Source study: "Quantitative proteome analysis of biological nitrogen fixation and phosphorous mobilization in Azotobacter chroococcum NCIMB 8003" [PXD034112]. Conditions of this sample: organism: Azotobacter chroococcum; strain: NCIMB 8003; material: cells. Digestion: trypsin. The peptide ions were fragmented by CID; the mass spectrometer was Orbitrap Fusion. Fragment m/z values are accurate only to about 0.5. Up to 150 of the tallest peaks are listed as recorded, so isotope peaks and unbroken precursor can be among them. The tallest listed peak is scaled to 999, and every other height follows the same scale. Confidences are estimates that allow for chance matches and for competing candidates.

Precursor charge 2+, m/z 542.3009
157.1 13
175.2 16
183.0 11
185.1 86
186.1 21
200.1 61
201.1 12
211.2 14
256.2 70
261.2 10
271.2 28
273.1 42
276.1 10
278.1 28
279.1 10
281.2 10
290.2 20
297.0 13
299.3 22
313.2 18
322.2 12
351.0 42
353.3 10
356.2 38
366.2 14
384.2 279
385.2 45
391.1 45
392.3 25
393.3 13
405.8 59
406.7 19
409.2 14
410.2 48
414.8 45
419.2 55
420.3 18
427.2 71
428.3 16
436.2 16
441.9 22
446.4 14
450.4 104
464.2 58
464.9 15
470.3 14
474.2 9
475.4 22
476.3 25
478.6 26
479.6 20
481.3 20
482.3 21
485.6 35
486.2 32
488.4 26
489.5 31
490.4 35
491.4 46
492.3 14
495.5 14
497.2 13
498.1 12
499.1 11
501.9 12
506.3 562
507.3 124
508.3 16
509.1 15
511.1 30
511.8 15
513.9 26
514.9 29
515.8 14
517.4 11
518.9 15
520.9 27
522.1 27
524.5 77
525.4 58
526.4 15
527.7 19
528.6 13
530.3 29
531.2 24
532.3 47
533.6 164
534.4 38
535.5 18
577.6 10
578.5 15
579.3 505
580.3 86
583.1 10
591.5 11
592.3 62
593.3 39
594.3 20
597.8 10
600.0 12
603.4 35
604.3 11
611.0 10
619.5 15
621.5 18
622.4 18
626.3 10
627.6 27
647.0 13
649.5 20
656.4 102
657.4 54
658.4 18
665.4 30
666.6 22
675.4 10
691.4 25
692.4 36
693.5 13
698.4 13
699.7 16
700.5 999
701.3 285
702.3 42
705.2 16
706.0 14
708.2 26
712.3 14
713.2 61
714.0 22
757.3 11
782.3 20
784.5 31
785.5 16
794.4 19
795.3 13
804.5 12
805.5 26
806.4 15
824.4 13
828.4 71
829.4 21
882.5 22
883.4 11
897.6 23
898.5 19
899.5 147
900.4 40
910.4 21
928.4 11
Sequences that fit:
1) LAAQPALEDR 0.99
Mods: none
Error: +14.0 ppm
Intensity explained: 39%
Precursor neutral mass: 1082.587 Da
Identified fragments: 700.5 y(6) | 701.3 y(6) 13C | 384.2 b(4) | 533.6 prec-18(2+) | 899.5 y(8) | 450.4 y(8)(2+) | 185.1 b(2) | 828.4 y(7) | 256.2 b(3) | 419.2 y(3) | 532.3 y(4) | 385.2 b(4) 13C | 273.1 y(2)-17 | 900.4 y(8) 13C | 356.2 a(4) | 603.4 y(5) | 665.4 b(7) | 882.5 y(8)-17 | 829.4 y(7) 13C | 481.3 b(5) | 420.3 y(3) 13C | 604.3 y(5) 13C | 883.4 y(8)-17 13C